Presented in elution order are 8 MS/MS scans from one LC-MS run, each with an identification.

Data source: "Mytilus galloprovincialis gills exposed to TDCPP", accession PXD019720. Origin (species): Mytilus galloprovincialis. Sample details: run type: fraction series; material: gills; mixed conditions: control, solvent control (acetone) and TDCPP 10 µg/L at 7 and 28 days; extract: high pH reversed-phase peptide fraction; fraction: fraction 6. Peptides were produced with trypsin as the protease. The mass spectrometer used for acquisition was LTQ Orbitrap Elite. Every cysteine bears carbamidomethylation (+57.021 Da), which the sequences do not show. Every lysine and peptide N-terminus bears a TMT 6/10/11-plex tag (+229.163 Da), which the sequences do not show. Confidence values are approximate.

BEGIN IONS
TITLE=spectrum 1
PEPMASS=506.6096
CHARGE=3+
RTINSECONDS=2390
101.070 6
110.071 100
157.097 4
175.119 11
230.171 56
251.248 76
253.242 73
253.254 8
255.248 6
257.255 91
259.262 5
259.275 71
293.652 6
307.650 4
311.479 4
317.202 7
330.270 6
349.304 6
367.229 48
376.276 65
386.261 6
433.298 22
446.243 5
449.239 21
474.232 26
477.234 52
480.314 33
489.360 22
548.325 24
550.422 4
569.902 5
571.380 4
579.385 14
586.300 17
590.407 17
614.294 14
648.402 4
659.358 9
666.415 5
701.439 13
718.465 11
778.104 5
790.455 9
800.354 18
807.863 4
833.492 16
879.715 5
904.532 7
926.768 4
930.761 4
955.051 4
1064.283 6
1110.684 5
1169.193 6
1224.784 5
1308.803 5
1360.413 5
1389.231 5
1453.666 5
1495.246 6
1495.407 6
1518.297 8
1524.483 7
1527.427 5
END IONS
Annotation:
376.276  y1 +K
489.360  y2 +L
590.407  y3 +T
718.465  y4 +Q
833.492  y5 +D
904.532  y6 +A
317.202  b1 +S
477.234  b2 +C
614.294  b3 +H
307.650  b3++
800.354  b5 +AD
701.439  y4-NH3
449.239  a2
586.300  a3
101.070  imm(Q)
110.071  imm(H)
230.171  intact tag
Putative IDs:
1. SCHADQTLK (prob. 99%)

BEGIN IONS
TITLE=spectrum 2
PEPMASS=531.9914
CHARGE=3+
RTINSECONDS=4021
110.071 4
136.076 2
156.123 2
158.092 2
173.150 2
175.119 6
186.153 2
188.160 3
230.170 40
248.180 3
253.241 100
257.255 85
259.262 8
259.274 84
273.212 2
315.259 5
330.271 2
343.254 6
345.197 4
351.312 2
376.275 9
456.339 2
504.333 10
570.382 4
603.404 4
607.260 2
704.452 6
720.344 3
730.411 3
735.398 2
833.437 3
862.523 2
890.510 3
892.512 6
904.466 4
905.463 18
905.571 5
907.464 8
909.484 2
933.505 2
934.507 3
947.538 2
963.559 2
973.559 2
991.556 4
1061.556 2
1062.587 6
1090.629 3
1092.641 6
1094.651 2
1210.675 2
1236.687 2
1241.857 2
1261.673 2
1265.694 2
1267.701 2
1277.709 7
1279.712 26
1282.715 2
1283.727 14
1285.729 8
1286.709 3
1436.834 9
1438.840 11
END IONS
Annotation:
376.275  y1 +K
504.333  y2 +Q
603.404  y3 +V
704.452  y4 +T
892.512  y6 +GM
345.197  b1 +D
890.510  b4 +KGM
991.556  b5 +T
1090.629  b6 +V
973.559  b5-H2O
862.523  a4
230.170  intact tag
Putative IDs:
1. DKGMTVQK (prob. 90%)

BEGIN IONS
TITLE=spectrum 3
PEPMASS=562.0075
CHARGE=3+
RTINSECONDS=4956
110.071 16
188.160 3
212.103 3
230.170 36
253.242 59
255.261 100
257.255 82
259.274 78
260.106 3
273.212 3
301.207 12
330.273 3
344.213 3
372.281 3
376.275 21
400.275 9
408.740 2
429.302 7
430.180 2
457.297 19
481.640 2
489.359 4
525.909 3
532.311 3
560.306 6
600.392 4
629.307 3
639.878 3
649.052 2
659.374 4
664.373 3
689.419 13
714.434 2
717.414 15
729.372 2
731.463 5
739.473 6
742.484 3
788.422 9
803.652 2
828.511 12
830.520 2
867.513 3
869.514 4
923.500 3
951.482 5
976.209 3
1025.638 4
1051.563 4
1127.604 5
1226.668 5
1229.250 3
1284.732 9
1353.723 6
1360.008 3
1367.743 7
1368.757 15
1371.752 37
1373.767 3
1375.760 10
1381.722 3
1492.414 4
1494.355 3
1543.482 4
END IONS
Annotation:
376.275  y1 +K
1025.638  y4 +EYK
1284.732  y6 +CV
301.207  b1 +A
400.275  b2 +V
560.306  b3 +C
659.374  b4 +V
788.422  b5 +E
951.482  b6 +Y
273.212  a1
372.281  a2
532.311  a3
230.170  intact tag
Putative IDs:
1. AVCVEYKK (prob. 90%)
Further peaks fit a co-eluting peptide: GGIPYHPNQIK, charge 3, m/z 561.33; its peaks: b2 344.213, b3 457.297, y2 489.359, b5 717.414, y4 731.463, y5 828.511

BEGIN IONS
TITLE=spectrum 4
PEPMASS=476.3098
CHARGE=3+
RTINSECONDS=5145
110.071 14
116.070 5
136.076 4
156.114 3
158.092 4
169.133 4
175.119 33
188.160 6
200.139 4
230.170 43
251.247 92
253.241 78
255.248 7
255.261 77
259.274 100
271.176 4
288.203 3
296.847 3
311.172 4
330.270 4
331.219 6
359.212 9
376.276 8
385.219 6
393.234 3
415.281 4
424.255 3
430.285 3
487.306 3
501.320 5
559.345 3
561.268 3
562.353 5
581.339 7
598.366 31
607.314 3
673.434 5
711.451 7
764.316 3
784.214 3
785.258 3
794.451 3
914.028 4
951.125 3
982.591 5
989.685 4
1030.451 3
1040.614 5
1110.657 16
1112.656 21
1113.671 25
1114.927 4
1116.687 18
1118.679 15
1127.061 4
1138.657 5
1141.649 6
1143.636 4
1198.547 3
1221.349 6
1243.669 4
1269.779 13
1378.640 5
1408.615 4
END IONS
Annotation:
175.119  y1 +R
288.203  y2 +I
598.366  y5 +PVN
711.451  y6 +L
359.212  b1 +E
415.281  b3++ +KL
158.092  y1-NH3
271.176  y2-NH3
385.219  y3-NH3
581.339  y5-NH3
331.219  a1
230.170  intact tag
Putative IDs:
1. EKLPVNIR (prob. 90%)

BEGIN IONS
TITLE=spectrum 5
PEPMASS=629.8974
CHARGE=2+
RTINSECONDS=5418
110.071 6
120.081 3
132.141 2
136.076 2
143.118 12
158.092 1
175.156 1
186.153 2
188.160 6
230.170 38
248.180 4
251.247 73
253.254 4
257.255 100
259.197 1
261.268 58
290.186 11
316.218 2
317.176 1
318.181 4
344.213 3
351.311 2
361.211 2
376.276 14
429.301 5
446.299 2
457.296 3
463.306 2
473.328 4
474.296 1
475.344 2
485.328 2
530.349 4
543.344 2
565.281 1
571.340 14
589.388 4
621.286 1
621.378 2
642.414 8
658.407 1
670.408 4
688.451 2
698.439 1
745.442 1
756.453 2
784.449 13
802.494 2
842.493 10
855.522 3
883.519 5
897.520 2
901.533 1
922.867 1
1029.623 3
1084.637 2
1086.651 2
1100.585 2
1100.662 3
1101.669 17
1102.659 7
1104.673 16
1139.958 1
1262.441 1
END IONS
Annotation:
376.276  y1 +K
475.344  y2 +V
589.388  y3 +N
688.451  y4 +V
802.494  y5 +N
457.296  b2 +QV
571.340  b3 +N
670.408  b4 +V
784.449  b5 +N
883.519  b6 +V
429.301  a2
543.344  a3
642.414  a4
756.453  a5
855.522  a6
621.378  p-NH3++
230.170  intact tag
Putative IDs:
1. QVNVNVK (prob. 90%)

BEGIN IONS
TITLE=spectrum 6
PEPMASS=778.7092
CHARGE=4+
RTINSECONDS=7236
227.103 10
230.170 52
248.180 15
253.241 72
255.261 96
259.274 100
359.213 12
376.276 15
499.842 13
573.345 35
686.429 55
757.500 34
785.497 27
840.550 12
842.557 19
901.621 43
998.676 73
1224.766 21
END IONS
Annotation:
376.276  y1 +K
901.621  y4 +PAK
998.676  y5 +P
499.842  y5++
1224.766  y7 +PE
359.213  b1 +E
573.345  b3 +TL
686.429  b4 +L
785.497  b5 +V
757.500  a5
227.103  int PE
230.170  intact tag
Putative IDs:
1. ETLLVM[+15.9949]SGLKDPEPEPPAKK (prob. 90%)

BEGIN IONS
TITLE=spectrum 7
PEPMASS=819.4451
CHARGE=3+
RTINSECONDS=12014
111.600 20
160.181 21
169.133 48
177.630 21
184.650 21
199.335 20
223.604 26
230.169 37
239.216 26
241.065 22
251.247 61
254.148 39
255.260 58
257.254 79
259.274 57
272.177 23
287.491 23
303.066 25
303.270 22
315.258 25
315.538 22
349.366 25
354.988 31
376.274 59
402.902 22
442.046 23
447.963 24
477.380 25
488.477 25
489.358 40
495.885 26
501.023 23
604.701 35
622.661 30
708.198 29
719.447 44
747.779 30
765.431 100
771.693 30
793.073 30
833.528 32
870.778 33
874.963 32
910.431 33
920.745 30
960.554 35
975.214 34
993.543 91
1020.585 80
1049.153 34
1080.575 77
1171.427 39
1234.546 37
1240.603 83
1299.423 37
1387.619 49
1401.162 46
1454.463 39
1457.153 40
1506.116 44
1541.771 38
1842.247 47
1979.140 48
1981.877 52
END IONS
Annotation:
376.274  y1 +K
489.358  y2 +L
719.447  y4 +TE
1020.585  y7 +GMI
765.431  b5
993.543  b7 +VE
1080.575  b8 +S
1240.603  b9 +C
315.258  a1
254.148  int PVG
230.169  intact tag
Putative IDs:
1. ISFTSVESCPVGMITELK (prob. 90%)

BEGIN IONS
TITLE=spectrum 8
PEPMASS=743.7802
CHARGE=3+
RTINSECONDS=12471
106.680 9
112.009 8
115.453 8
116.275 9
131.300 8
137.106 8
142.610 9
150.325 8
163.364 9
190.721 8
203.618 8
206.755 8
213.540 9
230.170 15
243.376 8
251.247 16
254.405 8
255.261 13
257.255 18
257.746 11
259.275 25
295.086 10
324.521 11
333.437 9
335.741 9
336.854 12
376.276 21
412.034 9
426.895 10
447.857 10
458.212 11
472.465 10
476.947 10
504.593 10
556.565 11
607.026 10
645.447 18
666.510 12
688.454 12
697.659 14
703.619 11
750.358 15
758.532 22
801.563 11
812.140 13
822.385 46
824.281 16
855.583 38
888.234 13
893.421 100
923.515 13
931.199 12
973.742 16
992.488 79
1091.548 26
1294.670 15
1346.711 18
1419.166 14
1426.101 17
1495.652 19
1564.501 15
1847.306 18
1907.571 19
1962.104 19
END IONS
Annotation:
376.276  y1 +K
645.447  y4 +GVL
758.532  y5 +L
855.583  y6 +P
822.385  b5
893.421  b6 +A
992.488  b7 +V
1091.548  b8 +V
230.170  intact tag
Putative IDs:
1. QYDADAVVVALPLGVLK (prob. 99%)